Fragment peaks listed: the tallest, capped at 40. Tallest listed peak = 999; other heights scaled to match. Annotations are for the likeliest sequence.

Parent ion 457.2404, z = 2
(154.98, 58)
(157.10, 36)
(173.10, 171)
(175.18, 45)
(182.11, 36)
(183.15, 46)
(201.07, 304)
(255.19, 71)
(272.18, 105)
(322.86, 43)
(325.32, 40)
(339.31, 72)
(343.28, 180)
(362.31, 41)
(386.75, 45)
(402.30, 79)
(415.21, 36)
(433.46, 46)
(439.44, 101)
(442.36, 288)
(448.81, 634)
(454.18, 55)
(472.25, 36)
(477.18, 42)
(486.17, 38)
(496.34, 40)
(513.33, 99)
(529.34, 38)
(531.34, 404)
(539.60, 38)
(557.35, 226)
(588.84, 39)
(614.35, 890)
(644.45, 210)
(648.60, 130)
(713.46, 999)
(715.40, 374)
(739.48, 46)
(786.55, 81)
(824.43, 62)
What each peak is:
157.10: y1-H2O
173.10: a2
175.18: y1
183.15: b2-H2O
201.07: b2
255.19: y2-NH3
272.18: y2 or a3
325.32: y3-H2O
339.31: b4-H2O
343.28: y3
442.36: y4
454.18: b5-H2O
472.25: b5
557.35: y5
614.35: y6
713.46: y7
739.48: b8
824.43: y8-H2O
Candidate: AEVGDVAPR
Estimated confidence: 0.99
Not ruled out: n/a
Modified residues: none; Elemental formula: C38H64N12O14; Calculated mass: 912.4665 Da; Precursor mass error: -0.3 ppm; Intensity explained: 58%; Bond coverage: 6 of 8; Stretches of unproven order: A1-E2, A7-P8

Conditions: Experimental condition: run type: fraction series; organism: Candidatus Nanohaloarchaeum antarcticus with Halorubrum lacusprofundi (enrichment co-culture); material: cells (whole cell protein extract); extract: SDS-PAGE gel slice, in-gel trypsin digest; fraction: gel slice 52-95 kDa. The digestion used trypsin. Acquisition instrument: Orbitrap Fusion Lumos. The fragment scans are low resolution (about ±0.5 m/z).